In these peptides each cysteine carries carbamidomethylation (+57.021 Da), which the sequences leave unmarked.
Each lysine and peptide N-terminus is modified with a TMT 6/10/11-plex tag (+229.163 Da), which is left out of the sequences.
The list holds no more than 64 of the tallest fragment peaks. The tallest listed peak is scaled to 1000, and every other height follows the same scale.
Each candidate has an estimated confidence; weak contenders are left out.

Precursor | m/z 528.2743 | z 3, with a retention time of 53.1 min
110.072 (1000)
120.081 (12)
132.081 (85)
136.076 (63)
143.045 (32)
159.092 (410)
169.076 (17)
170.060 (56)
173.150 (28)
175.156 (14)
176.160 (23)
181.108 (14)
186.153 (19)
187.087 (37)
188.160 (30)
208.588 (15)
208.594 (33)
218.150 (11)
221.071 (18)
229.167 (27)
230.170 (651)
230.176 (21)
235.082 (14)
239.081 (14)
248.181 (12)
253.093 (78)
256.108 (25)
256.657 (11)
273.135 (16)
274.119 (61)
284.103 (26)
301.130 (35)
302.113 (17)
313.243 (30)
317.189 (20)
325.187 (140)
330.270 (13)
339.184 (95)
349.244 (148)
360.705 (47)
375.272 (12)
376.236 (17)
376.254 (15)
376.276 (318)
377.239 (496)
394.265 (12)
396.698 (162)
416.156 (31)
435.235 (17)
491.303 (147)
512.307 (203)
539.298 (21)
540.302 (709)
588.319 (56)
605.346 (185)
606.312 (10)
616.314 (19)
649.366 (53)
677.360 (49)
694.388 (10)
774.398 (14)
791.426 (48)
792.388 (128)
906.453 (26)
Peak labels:
- 376.28: y1
- 491.30: y2
- 605.35: y3
- 791.43: y4
- 906.45: y5
- 377.24: b1
- 540.30: b2
- 677.36: b3
- 339.18: b3(2+)
- 792.39: b4
- 396.70: b4(2+)
- 588.32: y3-NH3
- 774.40: y4-NH3
- 349.24: a1
- 512.31: a2
- 649.37: a3
- 253.09: internal-HD
- 273.14: internal-YH-CO
- 274.12: internal-DW-CO
- 301.13: internal-YH
- 302.11: internal-DW
- 416.16: internal-YHD
- 110.07: imm. H
- 120.08: imm. F
- 136.08: imm. Y
- 159.09: imm. W
- 230.17: cleaved tag
Rank 1: FYHDWNDK [99%]
PTMs: only the fixed ones
Chemical formula: C69[13C]8H105N15[15N]2O19
Precursor mass error: +1.8 ppm
Source protein: Obg-like ATPase 1 (OLA1, Q9NTK5)
Residues: 202-209
Species: Homo sapiens
Observed mass: 1581.801 Da
Order not shown by the fragments: none

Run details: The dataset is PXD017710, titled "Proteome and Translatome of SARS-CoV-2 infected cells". Source species: Homo sapiens. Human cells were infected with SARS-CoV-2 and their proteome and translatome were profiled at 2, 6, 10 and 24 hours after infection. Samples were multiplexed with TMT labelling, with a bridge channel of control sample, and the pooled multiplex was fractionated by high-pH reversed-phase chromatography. The sample: run type: fraction series; material: cells; fraction: 5. Proteins were proteolysed with trypsin. Instrument: Q Exactive HF; fragmentation: HCD.